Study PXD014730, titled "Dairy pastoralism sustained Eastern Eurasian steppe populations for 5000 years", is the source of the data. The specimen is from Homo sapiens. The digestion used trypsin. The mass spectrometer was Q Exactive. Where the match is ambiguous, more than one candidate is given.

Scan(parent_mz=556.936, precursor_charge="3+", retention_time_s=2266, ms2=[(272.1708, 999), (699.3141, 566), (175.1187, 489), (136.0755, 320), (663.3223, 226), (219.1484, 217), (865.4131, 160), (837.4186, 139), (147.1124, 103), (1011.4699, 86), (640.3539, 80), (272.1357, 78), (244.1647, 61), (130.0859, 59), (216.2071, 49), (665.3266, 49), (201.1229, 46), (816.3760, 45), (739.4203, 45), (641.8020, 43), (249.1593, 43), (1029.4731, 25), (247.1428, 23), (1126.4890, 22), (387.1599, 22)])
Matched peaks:
mz,ion
175.1187,y(1)
272.1708,y(2)
1011.4699,b(8)
1126.4890,b(9)
641.8020,b(10)++
699.3141,b(11)++
272.1357,N[+0.9840]R internal
387.1599,DN[+0.9840]R internal
136.0755,imm. Y
Top hit: RFYVVAC[+57.0215]DN[+0.9840]RDPR - likely, 70%; or other - unlikely, 30%
Precursor neutral mass: 1667.786 Da